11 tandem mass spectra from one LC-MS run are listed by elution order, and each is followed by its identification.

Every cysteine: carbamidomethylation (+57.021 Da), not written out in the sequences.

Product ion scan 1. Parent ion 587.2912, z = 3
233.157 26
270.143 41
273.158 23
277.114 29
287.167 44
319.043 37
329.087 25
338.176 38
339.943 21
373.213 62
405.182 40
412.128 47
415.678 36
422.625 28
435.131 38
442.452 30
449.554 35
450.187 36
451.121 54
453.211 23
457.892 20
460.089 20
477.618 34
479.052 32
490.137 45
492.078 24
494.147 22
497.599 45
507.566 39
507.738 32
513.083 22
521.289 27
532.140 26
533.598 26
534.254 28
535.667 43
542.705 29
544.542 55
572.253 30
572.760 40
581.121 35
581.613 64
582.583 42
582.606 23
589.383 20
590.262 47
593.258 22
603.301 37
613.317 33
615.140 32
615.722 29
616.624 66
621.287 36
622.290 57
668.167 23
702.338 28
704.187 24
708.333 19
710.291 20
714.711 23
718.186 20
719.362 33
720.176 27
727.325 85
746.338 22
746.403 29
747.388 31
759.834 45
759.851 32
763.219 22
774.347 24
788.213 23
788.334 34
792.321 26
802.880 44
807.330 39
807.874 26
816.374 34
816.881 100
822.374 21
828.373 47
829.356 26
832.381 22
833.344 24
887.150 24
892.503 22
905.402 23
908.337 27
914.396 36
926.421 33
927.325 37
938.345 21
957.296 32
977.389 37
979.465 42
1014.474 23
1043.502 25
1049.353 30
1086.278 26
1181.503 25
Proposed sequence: KLFEVESVTHHDYR
Conf.: 0.90
Competing matches: none
Mods: none; Precursor neutral mass: 1758.852 Da
Peak labels: [(338.176, "y2"), (453.211, "y3"), (590.262, "y4"), (727.325, "y5"), (828.373, "y6"), (1014.474, "y8"), (507.738, "y8 2+"), (572.253, "y9 2+"), (759.851, "y12 2+"), (746.403, "b6"), (710.291, "y5-NH3"), (807.874, "y13-NH3 2+"), (581.613, "precursor-NH3 3+")]

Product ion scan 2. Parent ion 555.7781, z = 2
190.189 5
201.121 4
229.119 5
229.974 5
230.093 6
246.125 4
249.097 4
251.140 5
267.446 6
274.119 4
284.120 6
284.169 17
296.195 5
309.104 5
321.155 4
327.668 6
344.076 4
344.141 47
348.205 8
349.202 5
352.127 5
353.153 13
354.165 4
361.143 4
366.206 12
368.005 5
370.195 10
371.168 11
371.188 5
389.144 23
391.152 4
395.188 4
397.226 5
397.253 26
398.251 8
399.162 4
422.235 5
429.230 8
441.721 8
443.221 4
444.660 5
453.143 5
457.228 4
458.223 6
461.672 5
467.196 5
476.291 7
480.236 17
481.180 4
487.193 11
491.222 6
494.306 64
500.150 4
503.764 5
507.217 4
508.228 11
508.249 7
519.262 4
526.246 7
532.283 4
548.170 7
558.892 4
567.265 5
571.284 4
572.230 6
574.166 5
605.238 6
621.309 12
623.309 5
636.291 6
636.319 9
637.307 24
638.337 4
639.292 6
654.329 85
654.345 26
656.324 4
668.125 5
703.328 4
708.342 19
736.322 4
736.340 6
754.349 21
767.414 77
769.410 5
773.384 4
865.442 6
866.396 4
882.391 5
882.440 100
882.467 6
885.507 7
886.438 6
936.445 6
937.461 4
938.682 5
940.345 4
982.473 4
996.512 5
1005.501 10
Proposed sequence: DLDICPLHK
Conf.: 0.99
Competing matches: none
Mods: only the fixed ones; Precursor neutral mass: 1109.542 Da
Peak labels: [(284.169, "y2"), (397.253, "y3"), (494.306, "y4"), (654.345, "y5"), (327.668, "y5 2+"), (767.414, "y6"), (882.440, "y7"), (441.721, "y7 2+"), (229.119, "b2"), (344.141, "b3"), (457.228, "b4"), (476.291, "y4-H2O"), (637.307, "y5-NH3"), (201.121, "a2"), (429.230, "a4"), (389.144, "int. DIC"), (508.228, "int. CPLH")]

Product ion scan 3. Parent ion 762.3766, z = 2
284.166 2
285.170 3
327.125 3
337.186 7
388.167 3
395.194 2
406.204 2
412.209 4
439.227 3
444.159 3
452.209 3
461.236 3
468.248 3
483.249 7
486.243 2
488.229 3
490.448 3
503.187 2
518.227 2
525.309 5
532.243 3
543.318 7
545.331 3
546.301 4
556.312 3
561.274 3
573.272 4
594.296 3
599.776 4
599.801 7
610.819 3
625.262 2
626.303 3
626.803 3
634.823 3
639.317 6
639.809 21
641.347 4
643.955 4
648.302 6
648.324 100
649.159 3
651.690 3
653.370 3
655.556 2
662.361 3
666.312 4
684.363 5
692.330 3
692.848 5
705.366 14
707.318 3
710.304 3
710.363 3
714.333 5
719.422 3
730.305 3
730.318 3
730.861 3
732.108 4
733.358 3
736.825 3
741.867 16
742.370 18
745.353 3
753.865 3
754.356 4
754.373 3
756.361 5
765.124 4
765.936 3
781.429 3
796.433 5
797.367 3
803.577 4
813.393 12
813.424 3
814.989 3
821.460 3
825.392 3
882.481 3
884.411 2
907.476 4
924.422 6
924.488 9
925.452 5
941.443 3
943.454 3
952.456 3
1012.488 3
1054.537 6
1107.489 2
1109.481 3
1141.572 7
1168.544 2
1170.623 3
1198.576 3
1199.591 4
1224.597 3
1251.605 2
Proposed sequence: DLPGSLQCQLQHK
Conf.: 0.99
Competing matches: none
Mods: only the fixed ones; Precursor neutral mass: 1522.739 Da
Peak labels: [(284.166, "y2"), (525.309, "y4"), (653.370, "y5"), (813.393, "y6"), (941.443, "y7"), (1054.537, "y8"), (1141.572, "y9"), (1198.576, "y10"), (599.801, "y10 2+"), (648.324, "y11 2+"), (395.194, "y3-NH3"), (924.422, "y7-NH3"), (639.317, "y11-H2O 2+"), (639.809, "y11-NH3 2+"), (452.209, "b5-H2O"), (753.865, "precursor-NH3 2+"), (483.249, "int. PGSLQ"), (754.373, "precursor-NH3 2+ isotope")]

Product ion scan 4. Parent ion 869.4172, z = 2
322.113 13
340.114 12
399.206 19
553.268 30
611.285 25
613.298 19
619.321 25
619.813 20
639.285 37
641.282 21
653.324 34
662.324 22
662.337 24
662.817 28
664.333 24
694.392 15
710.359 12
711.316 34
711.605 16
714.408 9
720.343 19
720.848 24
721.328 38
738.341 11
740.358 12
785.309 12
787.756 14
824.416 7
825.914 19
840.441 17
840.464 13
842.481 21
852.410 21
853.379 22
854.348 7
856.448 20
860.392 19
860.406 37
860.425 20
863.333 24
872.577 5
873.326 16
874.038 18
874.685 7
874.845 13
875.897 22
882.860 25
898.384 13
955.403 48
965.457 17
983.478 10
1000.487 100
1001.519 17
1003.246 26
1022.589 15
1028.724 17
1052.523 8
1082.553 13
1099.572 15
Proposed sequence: LWDSHVCGASLLSHR
Conf.: 0.90
Competing matches: none
Mods: only the fixed ones; Precursor neutral mass: 1736.820 Da
Peak labels: [(399.206, "y3"), (840.464, "y8"), (1000.487, "y9"), (1099.572, "y10"), (662.337, "y12 2+"), (639.285, "b5"), (738.341, "b6"), (898.384, "b7"), (955.403, "b8"), (694.392, "y6-H2O"), (983.478, "y9-NH3"), (653.324, "y12-H2O 2+"), (720.343, "b6-H2O"), (710.359, "a6"), (860.425, "precursor-H2O 2+")]

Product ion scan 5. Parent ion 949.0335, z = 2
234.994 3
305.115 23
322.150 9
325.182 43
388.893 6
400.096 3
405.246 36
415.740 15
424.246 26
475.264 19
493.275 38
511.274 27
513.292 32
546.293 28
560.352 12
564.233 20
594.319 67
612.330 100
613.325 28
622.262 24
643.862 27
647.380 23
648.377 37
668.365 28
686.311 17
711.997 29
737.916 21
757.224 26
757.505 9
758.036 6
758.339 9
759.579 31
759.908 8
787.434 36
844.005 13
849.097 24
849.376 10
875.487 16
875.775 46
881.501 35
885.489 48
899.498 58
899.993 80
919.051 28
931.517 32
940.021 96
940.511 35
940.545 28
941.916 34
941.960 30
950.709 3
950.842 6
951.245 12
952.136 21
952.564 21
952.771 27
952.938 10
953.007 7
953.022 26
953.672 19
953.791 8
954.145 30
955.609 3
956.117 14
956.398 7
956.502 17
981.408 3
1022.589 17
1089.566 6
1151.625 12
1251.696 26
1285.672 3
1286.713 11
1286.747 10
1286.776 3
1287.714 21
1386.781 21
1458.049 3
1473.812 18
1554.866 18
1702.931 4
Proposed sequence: VPQVSTPTLVEVSRSLGK
Conf.: 0.99
Competing matches: none
Mods: none; Precursor neutral mass: 1896.052 Da
Peak labels: [(560.352, "y5"), (647.380, "y6"), (875.487, "y8"), (1386.781, "y13"), (1473.812, "y14"), (899.498, "y17 2+"), (325.182, "b3"), (424.246, "b4"), (511.274, "b5"), (612.330, "b6"), (1022.589, "b10"), (1151.625, "b11"), (1554.866, "y15-H2O"), (493.275, "b5-H2O"), (594.319, "b6-H2O"), (940.021, "precursor-H2O 2+"), (940.511, "precursor-NH3 2+"), (899.993, "y17 2+ isotope")]

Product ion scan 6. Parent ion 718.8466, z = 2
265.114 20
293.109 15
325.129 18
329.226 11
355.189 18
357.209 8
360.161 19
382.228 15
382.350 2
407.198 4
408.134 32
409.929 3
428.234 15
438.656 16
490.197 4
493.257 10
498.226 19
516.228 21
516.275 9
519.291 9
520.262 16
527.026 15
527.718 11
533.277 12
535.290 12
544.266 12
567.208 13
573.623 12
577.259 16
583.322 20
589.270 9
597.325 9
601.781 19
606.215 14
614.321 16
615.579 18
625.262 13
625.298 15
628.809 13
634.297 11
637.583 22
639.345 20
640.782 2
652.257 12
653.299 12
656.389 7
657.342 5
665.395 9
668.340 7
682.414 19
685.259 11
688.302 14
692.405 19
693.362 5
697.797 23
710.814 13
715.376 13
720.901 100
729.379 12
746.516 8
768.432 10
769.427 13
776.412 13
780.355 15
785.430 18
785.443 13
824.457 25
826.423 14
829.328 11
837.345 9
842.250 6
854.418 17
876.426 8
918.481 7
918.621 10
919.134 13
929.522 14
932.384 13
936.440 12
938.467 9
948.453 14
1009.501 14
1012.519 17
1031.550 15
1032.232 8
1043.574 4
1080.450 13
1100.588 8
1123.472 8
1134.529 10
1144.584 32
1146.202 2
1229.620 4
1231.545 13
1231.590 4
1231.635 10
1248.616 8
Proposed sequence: YEDLMKPGVTNLG
Conf.: 0.99
Competing matches: none
Mods: none; Precursor neutral mass: 1435.679 Da
Peak labels: [(657.342, "y7"), (785.443, "y8"), (1144.584, "y11"), (293.109, "b2"), (408.134, "b3"), (652.257, "b5"), (780.355, "b6"), (1134.529, "b10"), (639.345, "y7-H2O"), (1012.519, "y10-NH3"), (628.809, "y12-NH3 2+"), (1231.545, "b11-NH3"), (265.114, "a2")]

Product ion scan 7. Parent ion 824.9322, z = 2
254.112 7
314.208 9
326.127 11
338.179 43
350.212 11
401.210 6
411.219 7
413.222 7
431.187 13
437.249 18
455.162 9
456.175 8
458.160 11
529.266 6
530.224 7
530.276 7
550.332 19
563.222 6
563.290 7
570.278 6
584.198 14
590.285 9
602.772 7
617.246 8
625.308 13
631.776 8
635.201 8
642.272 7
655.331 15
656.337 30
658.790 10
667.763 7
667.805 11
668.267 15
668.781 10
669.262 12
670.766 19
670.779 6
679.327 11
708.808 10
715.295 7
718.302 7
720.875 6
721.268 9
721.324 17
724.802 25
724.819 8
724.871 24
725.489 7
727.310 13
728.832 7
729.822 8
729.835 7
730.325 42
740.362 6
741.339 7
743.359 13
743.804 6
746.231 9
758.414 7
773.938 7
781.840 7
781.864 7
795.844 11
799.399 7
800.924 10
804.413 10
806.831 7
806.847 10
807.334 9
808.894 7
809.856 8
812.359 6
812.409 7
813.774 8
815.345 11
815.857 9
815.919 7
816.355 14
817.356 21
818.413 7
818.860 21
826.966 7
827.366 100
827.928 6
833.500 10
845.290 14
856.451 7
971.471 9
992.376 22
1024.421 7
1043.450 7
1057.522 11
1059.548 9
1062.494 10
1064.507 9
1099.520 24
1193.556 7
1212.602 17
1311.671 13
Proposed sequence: SIHVIQDLVNEEPR
Conf.: 0.99
Competing matches: none
Mods: none; Precursor neutral mass: 1647.850 Da
Peak labels: [(401.210, "y3"), (743.359, "y6"), (856.451, "y7"), (971.471, "y8"), (1099.520, "y9"), (1212.602, "y10"), (1311.671, "y11"), (656.337, "y11 2+"), (724.871, "y12 2+"), (338.179, "b3"), (437.249, "b4"), (550.332, "b5"), (815.919, "precursor-H2O 2+")]

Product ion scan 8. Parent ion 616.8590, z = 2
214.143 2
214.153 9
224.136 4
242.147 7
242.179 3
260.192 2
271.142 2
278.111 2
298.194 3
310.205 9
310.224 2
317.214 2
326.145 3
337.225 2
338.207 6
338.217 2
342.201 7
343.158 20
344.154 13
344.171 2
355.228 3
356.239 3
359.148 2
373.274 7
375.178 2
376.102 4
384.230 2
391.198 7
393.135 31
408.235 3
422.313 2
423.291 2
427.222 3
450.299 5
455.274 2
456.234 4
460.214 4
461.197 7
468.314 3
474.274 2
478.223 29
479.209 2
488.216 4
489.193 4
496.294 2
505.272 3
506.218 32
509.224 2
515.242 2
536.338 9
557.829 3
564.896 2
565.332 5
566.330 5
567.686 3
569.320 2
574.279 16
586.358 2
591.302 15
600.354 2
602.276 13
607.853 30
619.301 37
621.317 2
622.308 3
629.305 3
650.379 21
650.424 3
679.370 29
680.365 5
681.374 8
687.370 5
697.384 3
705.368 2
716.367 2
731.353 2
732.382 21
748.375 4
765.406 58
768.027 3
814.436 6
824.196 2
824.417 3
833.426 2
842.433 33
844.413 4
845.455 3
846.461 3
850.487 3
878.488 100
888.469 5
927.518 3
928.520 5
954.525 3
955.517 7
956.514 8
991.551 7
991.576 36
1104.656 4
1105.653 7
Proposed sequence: QLILDNYILK
Conf.: 0.99
Competing matches: none
Mods: none; Precursor neutral mass: 1231.703 Da
Peak labels: [(260.192, "y2"), (373.274, "y3"), (536.338, "y4"), (650.379, "y5"), (765.406, "y6"), (878.488, "y7"), (991.576, "y8"), (496.294, "y8 2+"), (1104.656, "y9"), (242.147, "b2"), (355.228, "b3"), (468.314, "b4"), (697.384, "b6"), (748.375, "y6-NH3"), (224.136, "b2-H2O"), (337.225, "b3-H2O"), (338.207, "b3-NH3"), (450.299, "b4-H2O"), (565.332, "b5-H2O"), (679.370, "b6-H2O"), (680.365, "b6-NH3"), (842.433, "b7-H2O"), (955.517, "b8-H2O"), (956.514, "b8-NH3"), (214.153, "a2"), (607.853, "precursor-H2O 2+"), (278.111, "int. NY"), (342.201, "int. ILD"), (343.158, "int. LDN"), (393.135, "int. DNY"), (506.218, "int. LDNY")]

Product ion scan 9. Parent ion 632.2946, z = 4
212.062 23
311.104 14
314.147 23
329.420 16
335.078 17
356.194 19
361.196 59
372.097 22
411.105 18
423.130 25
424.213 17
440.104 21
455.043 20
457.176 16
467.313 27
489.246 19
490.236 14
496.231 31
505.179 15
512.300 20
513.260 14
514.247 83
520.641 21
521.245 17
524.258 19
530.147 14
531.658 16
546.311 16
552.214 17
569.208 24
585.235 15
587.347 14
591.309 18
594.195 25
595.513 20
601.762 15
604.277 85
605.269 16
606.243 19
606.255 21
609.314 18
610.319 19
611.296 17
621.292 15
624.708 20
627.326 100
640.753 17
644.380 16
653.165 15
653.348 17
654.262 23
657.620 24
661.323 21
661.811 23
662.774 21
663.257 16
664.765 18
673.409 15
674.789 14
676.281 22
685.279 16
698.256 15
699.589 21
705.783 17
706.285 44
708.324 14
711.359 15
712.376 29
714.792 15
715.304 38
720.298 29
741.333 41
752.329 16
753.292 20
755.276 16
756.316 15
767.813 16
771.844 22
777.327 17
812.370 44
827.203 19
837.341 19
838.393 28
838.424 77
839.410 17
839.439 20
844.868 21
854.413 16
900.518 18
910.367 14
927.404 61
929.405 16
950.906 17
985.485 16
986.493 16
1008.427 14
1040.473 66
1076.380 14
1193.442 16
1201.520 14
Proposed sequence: IPSITDPNFINNCLDAHNEWR
Conf.: 0.99
Competing matches: none
Mods: only the fixed ones; Precursor neutral mass: 2525.149 Da
Peak labels: [(361.196, "y2"), (490.236, "y3"), (604.277, "y4"), (741.333, "y5"), (812.370, "y6"), (927.404, "y7"), (1040.473, "y8"), (714.792, "y11 2+"), (844.868, "y13 2+"), (512.300, "b5"), (627.326, "b6"), (838.424, "b8"), (985.485, "b9"), (910.367, "y7-NH3"), (705.783, "y11-H2O 2+"), (706.285, "y11-NH3 2+"), (609.314, "b6-H2O"), (514.247, "int. PSITD"), (611.296, "int. PSITDP"), (986.493, "b9 isotope")]

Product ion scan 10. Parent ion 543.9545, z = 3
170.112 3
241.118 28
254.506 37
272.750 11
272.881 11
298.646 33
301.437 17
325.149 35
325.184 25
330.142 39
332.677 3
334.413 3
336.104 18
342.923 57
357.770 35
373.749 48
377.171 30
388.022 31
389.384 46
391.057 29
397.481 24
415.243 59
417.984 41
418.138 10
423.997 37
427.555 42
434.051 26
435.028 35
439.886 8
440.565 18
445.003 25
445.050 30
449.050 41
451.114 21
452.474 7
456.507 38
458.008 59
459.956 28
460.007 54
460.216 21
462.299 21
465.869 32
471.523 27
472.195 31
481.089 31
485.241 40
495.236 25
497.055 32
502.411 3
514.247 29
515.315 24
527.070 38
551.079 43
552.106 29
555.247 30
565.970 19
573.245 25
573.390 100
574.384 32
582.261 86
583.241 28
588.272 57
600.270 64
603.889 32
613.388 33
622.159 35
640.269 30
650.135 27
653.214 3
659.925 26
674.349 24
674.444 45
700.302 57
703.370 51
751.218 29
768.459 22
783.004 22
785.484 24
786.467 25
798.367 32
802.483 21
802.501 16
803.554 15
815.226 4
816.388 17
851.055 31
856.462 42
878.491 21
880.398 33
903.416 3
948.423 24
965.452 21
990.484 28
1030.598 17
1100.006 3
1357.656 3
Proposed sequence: WAPSASPMQTLSIIK
Conf.: 0.90
Competing matches: none
Mods: none; Precursor neutral mass: 1628.842 Da
Peak labels: [(573.390, "y5"), (674.444, "y6"), (802.501, "y7"), (1030.598, "y9"), (600.270, "b6"), (785.484, "y7-NH3"), (495.236, "b5-H2O"), (582.261, "b6-H2O")]

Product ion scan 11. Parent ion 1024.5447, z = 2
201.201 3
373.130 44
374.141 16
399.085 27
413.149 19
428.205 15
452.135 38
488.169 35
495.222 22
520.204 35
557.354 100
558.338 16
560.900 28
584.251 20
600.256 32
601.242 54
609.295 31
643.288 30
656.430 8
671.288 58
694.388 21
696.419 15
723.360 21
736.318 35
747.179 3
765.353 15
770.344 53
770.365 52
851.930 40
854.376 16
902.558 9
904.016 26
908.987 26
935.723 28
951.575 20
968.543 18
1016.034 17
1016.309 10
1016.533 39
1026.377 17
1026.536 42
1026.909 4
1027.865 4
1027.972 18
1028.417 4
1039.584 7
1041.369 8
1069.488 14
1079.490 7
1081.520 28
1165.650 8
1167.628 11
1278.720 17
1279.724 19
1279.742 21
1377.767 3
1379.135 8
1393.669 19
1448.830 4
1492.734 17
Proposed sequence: DQENLAVITDHGVVPLLSK
Conf.: 0.90
Competing matches: none
Mods: none; Precursor neutral mass: 2047.075 Da
Peak labels: [(557.354, "y5"), (656.430, "y6"), (1165.650, "y11"), (1278.720, "y12"), (1377.767, "y13"), (1448.830, "y14"), (373.130, "b3"), (600.256, "b5"), (671.288, "b6"), (770.365, "b7"), (1081.520, "b10-H2O"), (1016.034, "precursor-NH3 2+"), (1016.533, "precursor-NH3 2+ isotope"), (1279.724, "y12 isotope")]

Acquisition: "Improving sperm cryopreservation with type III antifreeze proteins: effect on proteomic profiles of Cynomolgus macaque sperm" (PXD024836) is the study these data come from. Recorded for this sample: organism: Macaca fascicularis; material: sperm. Enzyme used for proteolysis: trypsin. Instrument: timsTOF Pro.